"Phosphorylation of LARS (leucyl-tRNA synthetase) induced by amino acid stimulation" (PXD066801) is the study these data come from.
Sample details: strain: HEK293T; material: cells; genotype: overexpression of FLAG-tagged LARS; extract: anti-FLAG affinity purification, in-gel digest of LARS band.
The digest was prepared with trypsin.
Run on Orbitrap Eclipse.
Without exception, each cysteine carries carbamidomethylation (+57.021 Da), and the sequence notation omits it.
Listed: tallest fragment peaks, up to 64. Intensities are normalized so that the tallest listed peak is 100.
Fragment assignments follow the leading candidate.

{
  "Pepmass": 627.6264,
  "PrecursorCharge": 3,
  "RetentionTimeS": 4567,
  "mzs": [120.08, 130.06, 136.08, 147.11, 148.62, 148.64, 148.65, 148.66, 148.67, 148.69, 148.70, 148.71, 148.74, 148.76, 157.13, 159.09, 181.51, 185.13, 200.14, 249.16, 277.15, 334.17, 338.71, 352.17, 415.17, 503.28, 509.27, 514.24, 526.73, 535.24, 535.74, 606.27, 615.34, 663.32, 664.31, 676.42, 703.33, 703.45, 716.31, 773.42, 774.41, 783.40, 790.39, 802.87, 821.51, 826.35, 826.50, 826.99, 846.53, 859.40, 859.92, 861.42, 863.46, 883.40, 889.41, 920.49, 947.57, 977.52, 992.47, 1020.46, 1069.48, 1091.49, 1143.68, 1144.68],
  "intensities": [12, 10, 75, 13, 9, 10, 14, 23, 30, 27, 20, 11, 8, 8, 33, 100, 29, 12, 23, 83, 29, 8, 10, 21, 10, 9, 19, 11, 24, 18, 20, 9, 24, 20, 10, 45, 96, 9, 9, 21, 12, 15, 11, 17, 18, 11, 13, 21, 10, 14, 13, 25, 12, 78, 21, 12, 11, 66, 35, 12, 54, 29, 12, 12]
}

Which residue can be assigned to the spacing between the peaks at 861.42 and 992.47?
Peak-to-peak difference 131.05; matches methionine (M), residue mass 131.04.

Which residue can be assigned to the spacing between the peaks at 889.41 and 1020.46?
The gap comes to 131.05. The residue that fits is methionine (M), residue mass 131.04.

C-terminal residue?
Lysine, written K.

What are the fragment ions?
- y1, 147.11
- y5, 606.27
- y6, 703.33
- y6^2, 352.17
- y7, 889.41
- y8, 1020.46
- y9, 1091.49
- y11^2, 664.31
- y13^2, 802.87
- y14^2, 859.40
- b2, 277.15
- b6, 790.39
- b7, 861.42
- b8, 992.47
- a2, 249.16
- internal-YNH, 415.17
- internal-YNHV, 514.24
- imm. Y, 136.08
- imm. W, 159.09

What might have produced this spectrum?
#1 YLYNHVAMWPEQSDK (prob. 0.99)

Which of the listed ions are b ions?
b2, b6, b7 and b8.

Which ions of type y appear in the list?
y1, y5, y6, y7, y8, y9, y11, y13 and y14.

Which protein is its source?
Leucine--tRNA ligase, cytoplasmic (LARS1, Q9P2J5), residues 685 to 699.